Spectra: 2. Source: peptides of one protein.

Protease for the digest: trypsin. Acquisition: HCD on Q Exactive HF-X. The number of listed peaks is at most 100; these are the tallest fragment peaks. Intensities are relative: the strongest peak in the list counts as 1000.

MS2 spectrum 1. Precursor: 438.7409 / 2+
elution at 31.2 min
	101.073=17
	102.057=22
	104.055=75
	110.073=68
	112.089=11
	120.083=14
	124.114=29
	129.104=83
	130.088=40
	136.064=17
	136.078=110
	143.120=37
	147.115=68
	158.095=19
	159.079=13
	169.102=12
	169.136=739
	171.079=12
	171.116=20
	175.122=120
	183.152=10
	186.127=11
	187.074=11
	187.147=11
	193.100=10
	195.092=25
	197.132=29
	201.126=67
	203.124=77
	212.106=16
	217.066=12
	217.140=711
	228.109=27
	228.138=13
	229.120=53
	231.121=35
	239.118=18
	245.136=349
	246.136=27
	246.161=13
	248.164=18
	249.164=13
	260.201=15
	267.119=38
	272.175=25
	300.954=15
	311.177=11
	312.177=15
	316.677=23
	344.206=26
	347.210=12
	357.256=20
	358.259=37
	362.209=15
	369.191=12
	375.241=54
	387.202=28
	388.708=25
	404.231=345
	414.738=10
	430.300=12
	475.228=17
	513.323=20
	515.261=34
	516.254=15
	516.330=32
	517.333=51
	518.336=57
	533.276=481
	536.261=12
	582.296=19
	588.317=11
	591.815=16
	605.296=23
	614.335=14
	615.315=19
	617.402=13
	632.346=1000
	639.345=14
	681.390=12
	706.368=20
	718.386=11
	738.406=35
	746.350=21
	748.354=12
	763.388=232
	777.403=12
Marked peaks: E immonium (102.057) | M immonium (104.055) | R-NH3 immonium (112.089) | y1-NH3 (158.095) | int GT (159.079) | y1 (175.122) | int EG (187.074) | int VE-CO (201.126) | int MV-CO (203.124) | a2 (217.140) | int VE (229.120) | int MV (231.121) | b2 (245.136) | y2 (246.161) | y6²⁺ (316.677) | b3 (344.206) | y3 (347.210) | y4-NH3 (387.202) | y4 (404.231) | y5-H2O (515.261) | y5-NH3 (516.254) | y5 (533.276) | y6-H2O (614.335) | y6-NH3 (615.315) | y6 (632.346) | y7 (763.388)
Proposed peptides:
1. LMVEGTAR [0.99]

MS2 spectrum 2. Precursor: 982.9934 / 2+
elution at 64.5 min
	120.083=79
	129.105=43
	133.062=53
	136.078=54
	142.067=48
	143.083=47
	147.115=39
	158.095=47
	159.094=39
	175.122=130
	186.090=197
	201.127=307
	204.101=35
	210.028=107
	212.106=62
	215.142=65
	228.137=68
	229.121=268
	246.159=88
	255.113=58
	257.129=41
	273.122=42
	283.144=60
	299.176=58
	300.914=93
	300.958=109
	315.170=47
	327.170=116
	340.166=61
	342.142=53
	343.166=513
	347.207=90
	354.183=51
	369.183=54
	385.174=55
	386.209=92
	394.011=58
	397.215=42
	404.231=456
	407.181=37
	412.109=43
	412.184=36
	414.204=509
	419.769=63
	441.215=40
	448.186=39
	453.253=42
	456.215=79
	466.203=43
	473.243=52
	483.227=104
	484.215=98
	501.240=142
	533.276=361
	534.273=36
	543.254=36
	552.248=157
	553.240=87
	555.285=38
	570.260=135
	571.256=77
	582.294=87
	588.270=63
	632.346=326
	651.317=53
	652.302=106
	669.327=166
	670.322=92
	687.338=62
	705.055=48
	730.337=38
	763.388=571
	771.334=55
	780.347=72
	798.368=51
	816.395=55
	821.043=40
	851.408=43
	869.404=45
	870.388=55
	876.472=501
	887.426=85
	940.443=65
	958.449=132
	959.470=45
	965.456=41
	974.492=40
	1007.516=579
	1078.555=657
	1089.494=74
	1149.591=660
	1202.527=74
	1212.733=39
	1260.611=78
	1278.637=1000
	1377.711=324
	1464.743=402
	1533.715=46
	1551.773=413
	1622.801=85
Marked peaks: int AA (143.083) | y1-NH3 (158.095) | y1 (175.122) | int NA (186.090) | a2 (201.127) | int LN (228.137) | b2 (229.121) | y2 (246.159) | int NAS-H2O (255.113) | int NAS (273.122) | int LNA (299.176) | a3 (315.170) | b3 (343.166) | y3 (347.207) | a4 (386.209) | y4 (404.231) | b4 (414.204) | a5 (473.243) | b5-H2O (483.227) | b5-NH3 (484.215) | b5 (501.240) | y5 (533.276) | b6-H2O (570.260) | b6 (588.270) | y6 (632.346) | b7-H2O (669.327) | b7 (687.338) | y7 (763.388) | b8-H2O (798.368) | b9-NH3 (870.388) | y8 (876.472) | b9 (887.426) | b10-H2O (940.443) | y9 (1007.516) | y10 (1078.555) | y11 (1149.591) | y12 (1278.637) | y13 (1377.711) | y14 (1464.743) | y15 (1551.773) | y16 (1622.801)
Proposed peptides:
1. DLNASSVEAAMLMVEGTAR [0.99]

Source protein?
Large ribosomal subunit protein uL11 (rplK, A0A1D2L494, Brochothrix thermosphacta).

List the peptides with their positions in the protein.
DLNASSVEAAMLMVEGTAR (115-133), LMVEGTAR (126-133).

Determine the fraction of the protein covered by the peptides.
Sequence coverage: 19/141 residues, 13%.